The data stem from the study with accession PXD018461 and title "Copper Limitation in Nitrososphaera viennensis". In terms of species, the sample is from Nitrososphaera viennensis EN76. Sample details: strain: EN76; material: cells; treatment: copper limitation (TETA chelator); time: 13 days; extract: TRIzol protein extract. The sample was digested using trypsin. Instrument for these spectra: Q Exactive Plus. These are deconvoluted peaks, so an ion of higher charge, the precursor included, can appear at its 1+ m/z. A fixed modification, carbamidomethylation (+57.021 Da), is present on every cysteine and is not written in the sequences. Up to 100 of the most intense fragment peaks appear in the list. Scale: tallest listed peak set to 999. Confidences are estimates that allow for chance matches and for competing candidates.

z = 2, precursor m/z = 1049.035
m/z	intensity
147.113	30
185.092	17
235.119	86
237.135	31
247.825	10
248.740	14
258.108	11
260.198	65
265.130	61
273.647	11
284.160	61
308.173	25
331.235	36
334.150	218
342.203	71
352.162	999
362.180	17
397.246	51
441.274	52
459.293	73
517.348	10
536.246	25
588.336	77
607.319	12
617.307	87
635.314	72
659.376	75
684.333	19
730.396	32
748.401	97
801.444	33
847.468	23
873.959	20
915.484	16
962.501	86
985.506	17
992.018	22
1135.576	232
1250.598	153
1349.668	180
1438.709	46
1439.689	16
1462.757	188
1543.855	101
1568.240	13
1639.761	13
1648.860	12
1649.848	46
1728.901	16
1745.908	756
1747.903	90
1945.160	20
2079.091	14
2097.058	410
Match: DVHPSVIVDGYNAAAEQALK, very strong, 99%
Mods: none | Formula: C92H145N25O31 | Calculated monoisotopic mass: 2096.0538 Da | Explained intensity: 86% | Protein: Archaeal thermosome (ths5, A0A060HJE7) | Taxon: Nitrososphaera viennensis | Observed mass: 2096.055 Da | Order not shown by the fragments: D1-H3, G10-Y11
Assigned peaks: 147.113 [y(1)+], 260.198 [y(2)+], 331.235 [y(3)+], 459.293 [y(4)+], 588.336 [y(5)+], 659.376 [y(6)+], 801.444 [y(8)+], 915.484 [y(9)+], 1135.576 [y(11)+], 1250.598 [y(12)+], 1349.668 [y(13)+], 1462.757 [y(14)+], 1648.860 [y(16)+], 1745.908 [y(17)+], 352.162 [b(3)+], 536.246 [b(5)+], 635.314 [b(6)+], 748.401 [b(7)+], 847.468 [b(8)+], 962.501 [b(9)+], 684.333 [b(13)++], 1438.709 [b(14)+], 334.150 [b(3)-H2O+], 617.307 [b(6)-H2O+], 607.319 [a(6)+], 2097.058 [p+], 185.092 [internal-PS], 235.119 [internal-HP], 237.135 [internal-VH], 258.108 [internal-EQ], 284.160 [internal-PSV], 397.246 [internal-PSVI]